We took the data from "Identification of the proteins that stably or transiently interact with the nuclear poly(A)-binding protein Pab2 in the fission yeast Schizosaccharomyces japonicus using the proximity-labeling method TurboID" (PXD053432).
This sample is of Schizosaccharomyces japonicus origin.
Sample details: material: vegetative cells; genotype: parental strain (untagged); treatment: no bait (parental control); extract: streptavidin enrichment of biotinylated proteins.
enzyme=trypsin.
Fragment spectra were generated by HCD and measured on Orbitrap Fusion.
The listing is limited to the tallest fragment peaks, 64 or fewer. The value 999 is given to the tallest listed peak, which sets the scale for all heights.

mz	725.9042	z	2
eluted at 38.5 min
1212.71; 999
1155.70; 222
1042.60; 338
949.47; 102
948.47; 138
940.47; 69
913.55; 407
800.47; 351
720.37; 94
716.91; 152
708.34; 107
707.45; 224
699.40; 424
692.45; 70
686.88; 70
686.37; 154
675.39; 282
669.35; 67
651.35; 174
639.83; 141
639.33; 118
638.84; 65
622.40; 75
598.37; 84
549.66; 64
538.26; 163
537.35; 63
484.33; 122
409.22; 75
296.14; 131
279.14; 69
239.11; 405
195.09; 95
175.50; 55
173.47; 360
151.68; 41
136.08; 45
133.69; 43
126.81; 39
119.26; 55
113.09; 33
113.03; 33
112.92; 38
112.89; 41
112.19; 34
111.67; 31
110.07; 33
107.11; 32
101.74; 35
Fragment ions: 484.33 (y4) | 598.37 (y5) | 800.47 (y7) | 913.55 (y8) | 1042.60 (y9) | 1155.70 (y10) | 1212.71 (y11) | 675.39 (y12²⁺) | 239.11 (b2) | 296.14 (b3) | 409.22 (b4) | 538.26 (b5) | 651.35 (b6) | 716.91 (p-H2O²⁺) | 110.07 (H immonium)
Proposed sequence: THGLELTTNPLVR (prob. 0.99)
PTMs: none; Chemical formula: C63H107N19O20; Calculated mass: 1449.7940 Da; Explained intensity: 56%; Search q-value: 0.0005; Protein's organism: Schizosaccharomyces japonicus